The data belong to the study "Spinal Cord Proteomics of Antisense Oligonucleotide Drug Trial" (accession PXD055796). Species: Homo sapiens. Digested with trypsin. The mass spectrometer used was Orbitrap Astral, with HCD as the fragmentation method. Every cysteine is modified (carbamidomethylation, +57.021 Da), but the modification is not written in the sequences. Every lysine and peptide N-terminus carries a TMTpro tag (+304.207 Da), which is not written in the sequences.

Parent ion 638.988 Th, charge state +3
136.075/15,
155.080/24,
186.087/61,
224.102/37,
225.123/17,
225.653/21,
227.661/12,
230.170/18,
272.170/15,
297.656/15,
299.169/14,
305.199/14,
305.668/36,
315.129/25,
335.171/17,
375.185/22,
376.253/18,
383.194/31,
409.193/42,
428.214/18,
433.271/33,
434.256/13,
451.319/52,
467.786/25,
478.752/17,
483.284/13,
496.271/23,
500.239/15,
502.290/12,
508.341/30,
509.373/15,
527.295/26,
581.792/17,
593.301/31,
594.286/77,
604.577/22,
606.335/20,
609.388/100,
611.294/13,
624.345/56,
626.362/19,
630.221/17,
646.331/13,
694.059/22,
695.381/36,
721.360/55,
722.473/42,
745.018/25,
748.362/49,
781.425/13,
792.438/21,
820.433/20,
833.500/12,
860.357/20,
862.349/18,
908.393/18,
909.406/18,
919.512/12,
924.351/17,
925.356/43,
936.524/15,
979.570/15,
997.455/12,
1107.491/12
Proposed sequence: ECPGCAQLAPGPTPR [secure, 99%]
Formula: C74[13C]7H132N22[15N]2O25S2
Bonds covered: 10 of 14
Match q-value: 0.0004
Source protein: NMDA receptor synaptonuclear signaling and neuronal migration factor (NSMF, Q6X4W1)
Position in protein: 166-180
Residues whose order the peaks leave open: P3-G4, G11-T13, P14-R15
Ion assignments:
| m/z | ion |
|---|---|
| 272.170 | y2 |
| 434.256 | b1 |
| 527.295 | y5 |
| 594.286 | b2 |
| 606.335 | y6-H2O |
| 624.345 | y6 |
| 695.381 | y7 |
| 748.362 | b4 |
| 908.393 | b5 |
| 936.524 | y9 |
| 1107.491 | b7 |
Likely co-fragmented peptide: AGCQVVAPSDM[+15.9949]MDGR [z=3] - b2 433.271, b3 593.301, b4 721.360, b5 820.433, y8 924.351